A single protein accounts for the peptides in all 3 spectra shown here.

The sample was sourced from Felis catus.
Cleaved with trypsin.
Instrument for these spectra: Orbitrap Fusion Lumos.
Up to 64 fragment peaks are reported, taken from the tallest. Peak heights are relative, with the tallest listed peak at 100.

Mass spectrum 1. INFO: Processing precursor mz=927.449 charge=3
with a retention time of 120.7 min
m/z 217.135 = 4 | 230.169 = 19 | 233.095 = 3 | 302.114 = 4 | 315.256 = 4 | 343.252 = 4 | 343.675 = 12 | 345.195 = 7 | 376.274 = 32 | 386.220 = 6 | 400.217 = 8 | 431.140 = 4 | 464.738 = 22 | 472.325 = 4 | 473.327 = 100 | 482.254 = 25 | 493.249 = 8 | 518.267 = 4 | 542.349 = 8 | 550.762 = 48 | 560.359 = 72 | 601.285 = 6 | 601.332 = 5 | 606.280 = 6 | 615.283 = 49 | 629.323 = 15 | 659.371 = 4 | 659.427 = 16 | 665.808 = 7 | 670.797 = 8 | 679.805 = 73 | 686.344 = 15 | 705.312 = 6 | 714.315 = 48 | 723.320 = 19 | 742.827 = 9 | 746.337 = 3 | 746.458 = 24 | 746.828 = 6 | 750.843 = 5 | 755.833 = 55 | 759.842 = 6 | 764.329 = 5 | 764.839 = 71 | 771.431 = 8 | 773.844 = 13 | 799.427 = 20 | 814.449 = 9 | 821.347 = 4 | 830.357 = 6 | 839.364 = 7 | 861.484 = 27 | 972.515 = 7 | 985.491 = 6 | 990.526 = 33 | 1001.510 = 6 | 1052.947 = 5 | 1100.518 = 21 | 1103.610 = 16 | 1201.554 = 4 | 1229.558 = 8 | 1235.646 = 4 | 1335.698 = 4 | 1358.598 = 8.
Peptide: [TMT6plex]-DHFGLEGDEESTMLEDSVSPK[TMT6plex] (confident, 99%)
Labelled peaks:
230.17 → intact tag
233.10 → internal TM
343.68 → b4++
345.20 → b1
376.27 → y1
400.22 → b5++
431.14 → internal EGDE
464.74 → b6++
473.33 → y2
482.25 → b2
493.25 → b7++
542.35 → y3-H2O
550.76 → b8++
560.36 → y3
601.33 → a3
606.28 → b9-H2O++
615.28 → b9++
629.32 → b3
659.43 → y4
670.80 → b10-H2O++
679.81 → b10++
686.34 → b4
714.32 → b11-H2O++
723.32 → b11++
746.46 → y5
764.84 → b12-H2O++
771.43 → a5
773.84 → b12++
799.43 → b5
830.36 → b13-H2O++
839.36 → b13++
861.48 → y6
972.52 → y7-H2O
985.49 → b7
990.53 → y7
1100.52 → b8
1103.61 → y8
1229.56 → b9
1335.70 → y10
1358.60 → b10

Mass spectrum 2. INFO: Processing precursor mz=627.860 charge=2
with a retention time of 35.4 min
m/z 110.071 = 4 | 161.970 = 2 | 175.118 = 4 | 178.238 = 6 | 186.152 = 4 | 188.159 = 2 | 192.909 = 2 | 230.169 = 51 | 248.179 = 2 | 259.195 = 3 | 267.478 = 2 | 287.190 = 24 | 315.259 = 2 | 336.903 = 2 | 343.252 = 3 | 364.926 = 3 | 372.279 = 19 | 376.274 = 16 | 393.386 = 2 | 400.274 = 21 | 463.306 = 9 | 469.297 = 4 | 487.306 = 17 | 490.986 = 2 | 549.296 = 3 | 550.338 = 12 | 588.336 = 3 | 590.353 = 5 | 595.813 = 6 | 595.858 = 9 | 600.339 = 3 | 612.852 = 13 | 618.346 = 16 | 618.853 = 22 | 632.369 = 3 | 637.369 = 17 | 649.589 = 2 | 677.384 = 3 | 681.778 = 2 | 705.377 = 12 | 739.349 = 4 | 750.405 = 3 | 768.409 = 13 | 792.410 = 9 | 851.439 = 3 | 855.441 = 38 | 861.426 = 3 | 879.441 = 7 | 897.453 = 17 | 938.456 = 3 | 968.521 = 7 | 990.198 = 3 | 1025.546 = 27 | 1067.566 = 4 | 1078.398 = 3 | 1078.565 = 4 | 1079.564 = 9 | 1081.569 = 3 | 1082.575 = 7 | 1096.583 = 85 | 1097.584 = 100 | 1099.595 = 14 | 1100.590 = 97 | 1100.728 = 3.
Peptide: [TMT6plex]-GISMSSSK[TMT6plex] (confident, 99%)
Labelled peaks:
230.17 → intact tag
259.20 → a1
287.19 → b1
372.28 → a2
376.27 → y1
400.27 → b2
463.31 → y2
469.30 → b3-H2O
487.31 → b3
550.34 → y3
590.35 → a4
600.34 → b4-H2O
618.35 → b4
618.85 → precursor-H2O++
637.37 → y4
677.38 → a5
705.38 → b5
750.41 → y5-H2O
768.41 → y5
792.41 → b6
855.44 → y6
861.43 → b7-H2O
879.44 → b7
968.52 → y7

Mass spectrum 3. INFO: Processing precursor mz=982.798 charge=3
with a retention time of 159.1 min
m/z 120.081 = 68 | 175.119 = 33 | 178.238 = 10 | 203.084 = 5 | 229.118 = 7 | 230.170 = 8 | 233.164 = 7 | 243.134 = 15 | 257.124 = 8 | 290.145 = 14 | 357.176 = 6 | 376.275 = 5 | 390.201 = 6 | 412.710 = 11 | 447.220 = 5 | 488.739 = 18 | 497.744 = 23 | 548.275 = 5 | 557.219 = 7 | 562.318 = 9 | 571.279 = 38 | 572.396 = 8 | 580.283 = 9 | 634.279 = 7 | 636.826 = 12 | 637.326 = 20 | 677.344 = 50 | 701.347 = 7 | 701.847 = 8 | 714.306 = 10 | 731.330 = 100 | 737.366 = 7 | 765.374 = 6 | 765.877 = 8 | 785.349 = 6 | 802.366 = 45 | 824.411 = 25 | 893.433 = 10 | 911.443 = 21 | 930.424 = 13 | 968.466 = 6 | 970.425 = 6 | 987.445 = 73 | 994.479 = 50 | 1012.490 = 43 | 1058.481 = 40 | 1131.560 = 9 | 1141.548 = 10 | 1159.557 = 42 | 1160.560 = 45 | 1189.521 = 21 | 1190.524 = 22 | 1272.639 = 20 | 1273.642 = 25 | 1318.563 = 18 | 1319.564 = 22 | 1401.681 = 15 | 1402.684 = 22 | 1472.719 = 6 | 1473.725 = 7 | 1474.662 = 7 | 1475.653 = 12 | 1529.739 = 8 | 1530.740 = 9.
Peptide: [TMT6plex]-FGQDFSTFLEAGVEMAGQAPSQEDR (confident, 99%)
Labelled peaks:
120.08 → immonium F
175.12 → y1
203.08 → internal MA
229.12 → internal VE
230.17 → intact tag
243.13 → internal LE
257.12 → internal AGQ
290.15 → y2
357.18 → internal EAGV
390.20 → internal FLE
557.22 → internal PSQED
562.32 → b3
634.28 → y5
677.34 → b4
714.31 → y6-NH3
731.33 → y6
802.37 → y7
824.41 → b5
893.43 → b6-H2O
911.44 → b6
930.42 → y8
970.43 → y9-NH3
987.45 → y9
994.48 → b7-H2O
1012.49 → b7
1058.48 → y10
1131.56 → a8
1141.55 → b8-H2O
1159.56 → b8
1160.56 → b8 iso1
1189.52 → y11
1190.52 → y11 iso1
1272.64 → b9
1273.64 → b9 iso1
1318.56 → y12
1319.56 → y12 iso1
1401.68 → b10
1402.68 → b10 iso1
1472.72 → b11
1473.73 → b11 iso1
1474.66 → y14
1475.65 → y14 iso1
1529.74 → b12
1530.74 → b12 iso1

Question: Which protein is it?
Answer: Talin 1 (TLN1, A0ABI7X3Y4).